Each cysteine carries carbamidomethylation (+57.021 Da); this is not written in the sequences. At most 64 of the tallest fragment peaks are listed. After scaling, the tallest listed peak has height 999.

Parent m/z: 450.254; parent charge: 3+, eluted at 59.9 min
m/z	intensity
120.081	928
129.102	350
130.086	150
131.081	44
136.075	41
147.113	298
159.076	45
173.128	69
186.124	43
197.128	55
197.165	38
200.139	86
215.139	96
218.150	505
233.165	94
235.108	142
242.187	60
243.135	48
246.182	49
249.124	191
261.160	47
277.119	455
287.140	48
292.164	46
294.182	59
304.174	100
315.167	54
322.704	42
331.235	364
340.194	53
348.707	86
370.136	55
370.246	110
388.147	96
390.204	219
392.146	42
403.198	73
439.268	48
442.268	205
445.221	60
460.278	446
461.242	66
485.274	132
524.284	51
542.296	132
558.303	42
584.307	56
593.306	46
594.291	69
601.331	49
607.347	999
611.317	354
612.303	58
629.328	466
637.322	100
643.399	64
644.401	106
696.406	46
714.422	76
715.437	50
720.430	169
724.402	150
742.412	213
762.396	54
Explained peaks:
| m/z | ion |
|---|---|
| 120.081 | F immonium |
| 129.102 | y1-H2O |
| 130.086 | y1-NH3 |
| 147.113 | y1 |
| 200.139 | y2-H2O |
| 215.139 | int(EI-CO) |
| 218.150 | y2 |
| 233.165 | int(LF-CO) |
| 242.187 | b2 |
| 243.135 | int(EI) |
| 249.124 | int(FE-CO) |
| 261.160 | int(LF) |
| 277.119 | int(FE) |
| 304.174 | y5^2 |
| 315.167 | b6^2 |
| 331.235 | y3 |
| 370.246 | b3 |
| 388.147 | int(QDGS) |
| 390.204 | int(LFE) |
| 442.268 | y4-H2O |
| 460.278 | y4 |
| 461.242 | int(FEIA) |
| 485.274 | b4 |
| 524.284 | b5-H2O |
| 542.296 | b5 |
| 601.331 | a6 |
| 607.347 | y5 |
| 611.317 | b6-H2O |
| 612.303 | b6-NH3 |
| 629.328 | b6 |
| 714.422 | a7 |
| 720.430 | y6 |
| 724.402 | b7-H2O |
| 742.412 | b7 |
Candidates:
- KLQDGSLFEIAK	99%
Mods: none; Molecular formula: C61H101N15O19; Calculated mass: 1347.7398 Da; Share of listed intensity explained: 82%; Bond coverage: 10 of 11; From protein: Enoyl-[acyl-carrier-protein] reductase [NADH], chloroplastic (KIW84_034698, A0A9D4Y040); Protein positions: 146-157; Taxon: Pisum sativum; Observed mass: 1347.740 Da

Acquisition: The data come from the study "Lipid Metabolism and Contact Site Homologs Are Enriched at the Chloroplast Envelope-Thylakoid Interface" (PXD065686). This one is from Lathyrus oleraceus. The sample: material: chloroplast membrane fraction; extract: sucrose gradient membrane fraction, in-gel tryptic digest. Digestion enzyme: trypsin. The spectra were recorded on Orbitrap Eclipse.